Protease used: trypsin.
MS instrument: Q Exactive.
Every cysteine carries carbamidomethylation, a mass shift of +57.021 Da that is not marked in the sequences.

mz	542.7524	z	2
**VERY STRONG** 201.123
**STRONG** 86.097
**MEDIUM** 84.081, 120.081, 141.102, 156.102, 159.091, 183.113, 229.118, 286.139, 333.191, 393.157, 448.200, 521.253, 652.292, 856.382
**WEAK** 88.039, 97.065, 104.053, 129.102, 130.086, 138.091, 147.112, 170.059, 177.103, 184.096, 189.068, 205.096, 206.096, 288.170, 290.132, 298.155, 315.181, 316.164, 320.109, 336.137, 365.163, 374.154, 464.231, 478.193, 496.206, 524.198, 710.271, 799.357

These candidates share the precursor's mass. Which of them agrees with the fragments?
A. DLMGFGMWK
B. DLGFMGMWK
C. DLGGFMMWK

The peptide is DLGFMGMWK (B). Matched b and y ions per candidate: 6 for A, 9 for B and 7 for C.

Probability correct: 99%
Peak labels:
84.08 → imm K-NH3
86.10 → imm L/I
88.04 → a1
104.05 → imm M
120.08 → imm F
129.10 → y1-H2O
130.09 → y1-NH3
147.11 → y1
159.09 → imm W
177.10 → internal-GF-CO
189.07 → internal-MG
201.12 → a2
205.10 → internal-GF
229.12 → b2
286.14 → b3
315.18 → y2-H2O
316.16 → y2-NH3
320.11 → internal-MGM
333.19 → y2
336.14 → internal-GFM
393.16 → internal-GFMG
464.23 → y3
521.25 → y4
652.29 → y5
799.36 → y6
856.38 → y7